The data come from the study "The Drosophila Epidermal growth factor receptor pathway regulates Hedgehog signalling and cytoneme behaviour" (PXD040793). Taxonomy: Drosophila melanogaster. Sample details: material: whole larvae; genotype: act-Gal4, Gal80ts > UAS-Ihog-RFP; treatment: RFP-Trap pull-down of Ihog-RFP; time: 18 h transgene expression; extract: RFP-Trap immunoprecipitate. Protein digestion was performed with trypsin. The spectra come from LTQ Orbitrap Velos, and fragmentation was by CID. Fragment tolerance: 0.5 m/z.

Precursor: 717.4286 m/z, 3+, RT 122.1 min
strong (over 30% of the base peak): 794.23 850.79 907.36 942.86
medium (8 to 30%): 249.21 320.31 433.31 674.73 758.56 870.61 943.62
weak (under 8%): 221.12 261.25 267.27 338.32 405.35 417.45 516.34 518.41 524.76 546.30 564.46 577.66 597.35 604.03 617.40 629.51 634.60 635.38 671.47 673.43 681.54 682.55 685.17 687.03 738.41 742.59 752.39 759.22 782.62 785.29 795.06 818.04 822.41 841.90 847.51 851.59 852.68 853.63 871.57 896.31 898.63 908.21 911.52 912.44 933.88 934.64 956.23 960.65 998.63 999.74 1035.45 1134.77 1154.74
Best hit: EHALLAFTLGVKQLIVGVNK - firm, 99%
Modifications: none
Formula: C100H168N26O26
Matched intensity: 70%
Bond coverage: 14 of 19
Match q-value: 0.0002
Residues whose order the peaks leave open: F7-T8, G10-V11, V16-V18, N19-K20
Peak annotations: b2-H2O at 249.21 | y2 at 261.25 | b2 at 267.27 | b4-H2O or b8-H2O(2+) at 433.31 | y5 at 516.34 | b5-H2O at 546.30 | b5 at 564.46 | b6-H2O at 617.40 | y6 at 629.51 | y12(2+) at 634.60 | y19(3+) at 674.73 | y7 at 742.59 | y14(2+) at 758.56 | y15(2+) at 794.23 | b15(2+) at 818.04 | y16(2+) at 850.79 | y8 at 870.61 | y8+i at 871.57 | y17(2+) at 907.36 | y18(2+) at 942.86 | y9 at 998.63 | y9+i at 999.74 | y11 at 1154.74